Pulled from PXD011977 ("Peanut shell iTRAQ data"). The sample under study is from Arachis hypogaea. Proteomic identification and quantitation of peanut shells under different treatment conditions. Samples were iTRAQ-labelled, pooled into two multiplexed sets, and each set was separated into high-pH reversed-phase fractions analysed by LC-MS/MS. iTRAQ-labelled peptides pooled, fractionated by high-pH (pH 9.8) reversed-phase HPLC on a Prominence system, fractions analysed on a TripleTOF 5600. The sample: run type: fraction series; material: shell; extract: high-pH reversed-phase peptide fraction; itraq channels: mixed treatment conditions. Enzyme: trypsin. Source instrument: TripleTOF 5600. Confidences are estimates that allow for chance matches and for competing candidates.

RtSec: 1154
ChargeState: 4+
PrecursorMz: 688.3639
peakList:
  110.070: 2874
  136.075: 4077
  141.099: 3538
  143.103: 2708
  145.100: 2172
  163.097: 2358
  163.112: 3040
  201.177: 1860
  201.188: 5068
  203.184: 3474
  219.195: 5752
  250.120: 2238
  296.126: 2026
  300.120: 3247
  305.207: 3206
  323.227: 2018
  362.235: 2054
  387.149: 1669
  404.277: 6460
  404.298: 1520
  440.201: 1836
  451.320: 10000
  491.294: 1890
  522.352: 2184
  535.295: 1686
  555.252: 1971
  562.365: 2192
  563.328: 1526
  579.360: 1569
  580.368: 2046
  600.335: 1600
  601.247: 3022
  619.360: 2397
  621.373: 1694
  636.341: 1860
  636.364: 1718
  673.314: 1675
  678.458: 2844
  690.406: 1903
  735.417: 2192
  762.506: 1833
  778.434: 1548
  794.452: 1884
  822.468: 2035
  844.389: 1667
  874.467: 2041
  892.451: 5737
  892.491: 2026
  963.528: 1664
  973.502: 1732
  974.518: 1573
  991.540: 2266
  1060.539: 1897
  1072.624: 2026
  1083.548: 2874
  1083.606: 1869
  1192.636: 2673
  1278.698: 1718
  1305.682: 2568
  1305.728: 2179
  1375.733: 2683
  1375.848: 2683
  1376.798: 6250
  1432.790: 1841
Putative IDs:
  [iTRAQ8plex]-VSQASDVNNLPAPTDSGDVQK[iTRAQ8plex] - 90%
PTMs: an iTRAQ 8-plex tag on the N-terminus and an iTRAQ 8-plex tag on K21
Molecular formula: C102[13C]14H192N32[15N]2O42
Theoretical neutral mass: 2749.4344 Da
Precursor mass error: -2.9 ppm
Share of listed intensity explained: 21%
Species: Arachis hypogaea
Order not fixed by the main ion series: S2-Q3, S5-D6, N8-D18, V19-Q20
Fragment assignments: 404.277 = b1, 451.320 = y1, 619.360 = b3, 678.458 = y3, 690.406 = b4, 874.467 = b6-18, 892.451 = b6, 974.518 = b7-17, 991.540 = b7